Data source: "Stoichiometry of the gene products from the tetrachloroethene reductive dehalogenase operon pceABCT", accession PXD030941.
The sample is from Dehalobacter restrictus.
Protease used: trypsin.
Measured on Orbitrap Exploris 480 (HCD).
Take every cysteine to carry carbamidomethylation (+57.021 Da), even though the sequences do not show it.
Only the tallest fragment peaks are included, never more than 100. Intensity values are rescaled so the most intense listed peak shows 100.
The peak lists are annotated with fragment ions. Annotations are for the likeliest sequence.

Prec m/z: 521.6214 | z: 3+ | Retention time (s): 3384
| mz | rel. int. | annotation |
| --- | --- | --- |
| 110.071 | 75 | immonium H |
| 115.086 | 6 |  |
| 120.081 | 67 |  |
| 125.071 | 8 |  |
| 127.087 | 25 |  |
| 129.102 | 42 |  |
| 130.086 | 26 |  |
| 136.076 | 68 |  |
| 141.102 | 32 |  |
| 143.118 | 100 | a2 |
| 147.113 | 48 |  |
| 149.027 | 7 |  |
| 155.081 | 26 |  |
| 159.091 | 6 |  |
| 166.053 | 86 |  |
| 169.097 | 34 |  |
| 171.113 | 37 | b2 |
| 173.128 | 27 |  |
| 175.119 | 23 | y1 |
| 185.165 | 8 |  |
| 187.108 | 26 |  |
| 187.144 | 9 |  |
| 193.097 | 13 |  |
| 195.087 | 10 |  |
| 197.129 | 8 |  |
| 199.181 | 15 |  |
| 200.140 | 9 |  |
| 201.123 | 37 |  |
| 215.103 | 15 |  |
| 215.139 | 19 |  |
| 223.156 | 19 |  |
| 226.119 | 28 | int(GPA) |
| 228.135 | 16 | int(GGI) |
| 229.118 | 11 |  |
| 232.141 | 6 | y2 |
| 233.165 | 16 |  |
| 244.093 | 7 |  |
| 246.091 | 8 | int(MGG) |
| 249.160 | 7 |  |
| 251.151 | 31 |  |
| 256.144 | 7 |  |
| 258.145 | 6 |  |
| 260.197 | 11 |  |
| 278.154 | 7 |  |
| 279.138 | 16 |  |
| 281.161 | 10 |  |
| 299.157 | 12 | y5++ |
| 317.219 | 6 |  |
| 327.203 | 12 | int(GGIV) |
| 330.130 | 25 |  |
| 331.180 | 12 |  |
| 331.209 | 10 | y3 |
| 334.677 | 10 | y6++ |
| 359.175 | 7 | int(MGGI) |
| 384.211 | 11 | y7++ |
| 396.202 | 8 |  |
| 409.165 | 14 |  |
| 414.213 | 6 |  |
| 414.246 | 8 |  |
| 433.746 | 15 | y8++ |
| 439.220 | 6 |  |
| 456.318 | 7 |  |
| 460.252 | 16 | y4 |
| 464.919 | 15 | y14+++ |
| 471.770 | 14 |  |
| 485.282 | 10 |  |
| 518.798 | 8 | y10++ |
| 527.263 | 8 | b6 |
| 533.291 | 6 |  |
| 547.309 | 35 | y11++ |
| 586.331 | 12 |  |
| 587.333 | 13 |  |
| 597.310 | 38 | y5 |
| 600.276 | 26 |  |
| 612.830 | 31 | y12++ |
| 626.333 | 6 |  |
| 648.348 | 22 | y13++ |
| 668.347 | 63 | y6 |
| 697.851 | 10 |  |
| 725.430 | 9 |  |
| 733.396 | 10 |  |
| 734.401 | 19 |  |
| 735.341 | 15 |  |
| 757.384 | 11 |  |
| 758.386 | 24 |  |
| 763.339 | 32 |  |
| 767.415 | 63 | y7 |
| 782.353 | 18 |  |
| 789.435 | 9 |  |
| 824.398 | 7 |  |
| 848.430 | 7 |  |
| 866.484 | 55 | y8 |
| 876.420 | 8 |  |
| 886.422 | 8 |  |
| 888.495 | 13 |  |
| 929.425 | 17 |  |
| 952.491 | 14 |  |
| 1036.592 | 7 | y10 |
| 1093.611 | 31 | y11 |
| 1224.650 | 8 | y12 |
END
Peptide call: IGPAMGGIVVAHEVGR (confidence 99%)
PTMs: none; Molecular formula: C68H115N21O19S; Calculated monoisotopic mass: 1561.8399 Da; Precursor mass error: +1.6 ppm; Backbone bonds with an ion: 13 of 15; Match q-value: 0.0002; Protein: Orotate phosphoribosyltransferase (pyrE, A0A857DNG1); Measured neutral mass: 1561.842 Da; Cleavage: one end was not made by the enzyme; Order not fixed by the main ion series: I1-G2, G7-I8